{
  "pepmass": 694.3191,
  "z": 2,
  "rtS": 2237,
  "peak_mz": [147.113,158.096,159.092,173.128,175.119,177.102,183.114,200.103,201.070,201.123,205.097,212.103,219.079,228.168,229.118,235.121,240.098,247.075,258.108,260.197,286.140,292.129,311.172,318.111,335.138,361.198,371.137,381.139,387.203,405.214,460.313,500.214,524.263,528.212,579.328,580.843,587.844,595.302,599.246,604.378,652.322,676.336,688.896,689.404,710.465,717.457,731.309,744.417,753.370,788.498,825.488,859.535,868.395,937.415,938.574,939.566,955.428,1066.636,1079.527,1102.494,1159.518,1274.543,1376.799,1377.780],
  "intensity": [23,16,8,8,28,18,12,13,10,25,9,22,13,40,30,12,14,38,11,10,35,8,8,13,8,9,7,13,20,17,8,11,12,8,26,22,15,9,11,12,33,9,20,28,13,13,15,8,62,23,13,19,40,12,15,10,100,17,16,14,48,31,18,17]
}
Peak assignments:
y1: 175.119
y2: 361.198
y3: 524.263
y4: 595.302
y5: 652.322
y6: 753.370
y7: 868.395
y8: 955.428
y9: 1102.494
y10: 1159.518
y11: 1274.543
b2: 229.118
b3: 286.140
y8-H2O: 937.415
a2: 201.123
int. GF-CO: 177.102
int. GF: 205.097
int. GFS: 292.129
immonium W: 159.092
Ranking:
* LDGFSDTGAYWR 0.99
Mods: none | Monoisotopic mass: 1386.6204 Da | Precursor mass error: +2.3 ppm | Backbone bonds with an ion: 11 of 11 | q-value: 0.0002 | Protein's organism: Equus caballus | Stretches of unproven order: none
Another precursor seems to contribute: MDAQQEPNVQLDHLSLLK (3+), giving y1 147.113, b2 247.075, y2 260.197, b3 318.111, y4 460.313, y7 825.488, y8 938.574, y12 1376.799

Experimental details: The sample was prepared from Equus caballus. Recorded for this sample: material: seminal plasma. The sample was digested using trypsin. For these measurements the instrument was Q Exactive HF and fragmentation was done by HCD.